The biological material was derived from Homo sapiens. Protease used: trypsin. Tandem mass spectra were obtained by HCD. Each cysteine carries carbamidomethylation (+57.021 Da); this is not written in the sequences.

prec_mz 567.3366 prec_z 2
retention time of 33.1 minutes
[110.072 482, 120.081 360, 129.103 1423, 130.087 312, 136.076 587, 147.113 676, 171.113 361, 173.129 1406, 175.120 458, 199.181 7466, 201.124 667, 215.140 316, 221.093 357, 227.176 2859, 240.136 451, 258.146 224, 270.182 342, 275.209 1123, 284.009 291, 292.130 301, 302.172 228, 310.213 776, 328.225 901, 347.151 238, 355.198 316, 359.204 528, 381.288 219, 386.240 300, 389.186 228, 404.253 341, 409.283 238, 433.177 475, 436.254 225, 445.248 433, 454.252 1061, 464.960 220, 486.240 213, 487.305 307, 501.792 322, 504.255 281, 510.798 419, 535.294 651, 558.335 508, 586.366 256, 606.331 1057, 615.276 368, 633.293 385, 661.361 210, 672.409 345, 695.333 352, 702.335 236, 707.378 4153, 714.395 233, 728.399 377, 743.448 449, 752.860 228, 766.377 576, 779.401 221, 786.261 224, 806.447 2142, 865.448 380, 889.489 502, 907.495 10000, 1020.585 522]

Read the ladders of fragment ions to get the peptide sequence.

The precursor is at m/z 567.3366, its charge is 2+, and its neutral mass is 1132.659 Da.

The y series goes from the C-terminus, and its starting value is water plus a proton (19.018):
y1 147.113: +128.095 = K
y2 275.209: +128.096 = K
y3 404.253: +129.044 = E
y4 535.294: +131.041 = M
y5 606.331: +71.037 = A
y6 707.378: +101.047 = T
y7 806.447: +99.069 = V
y8 907.495: +101.048 = T
y9 1020.585: +113.090 = L/I
What remains between the final y ion and the whole peptide (MH+)? 113.08 = L/I

b ions read from the N-terminal end; the starting point is a proton (1.007):
b2 227.176: +226.169 = perhaps L/I + L/I
b3 328.225: +101.049 = T

This spectrum was matched to LITVTAMEKK, which has a computed mass of 1132.653 Da. Telling L from I takes more than these masses.

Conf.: confident, 99%
Fragment matches: {"129.10": "y1-H2O", "130.09": "y1-NH3", "147.11": "y1", "173.13": "int. TV-CO", "199.18": "a2", "201.12": "int. TV", "215.14": "int. IT", "227.18": "b2", "240.14": "int. EK-H2O", "258.15": "int. EK", "275.21": "y2", "302.17": "int. TVT", "310.21": "b3-H2O", "328.23": "b3", "386.24": "y3-H2O", "389.19": "int. MEK", "404.25": "y3", "409.28": "b4-H2O", "433.18": "int. TAME", "445.25": "y8-H2O 2+", "454.25": "y8 2+", "501.79": "y9-H2O 2+", "510.80": "y9 2+", "535.29": "y4", "558.34": "precursor-H2O 2+", "606.33": "y5", "707.38": "y6", "806.45": "y7", "889.49": "y8-H2O", "907.50": "y8", "1020.59": "y9"}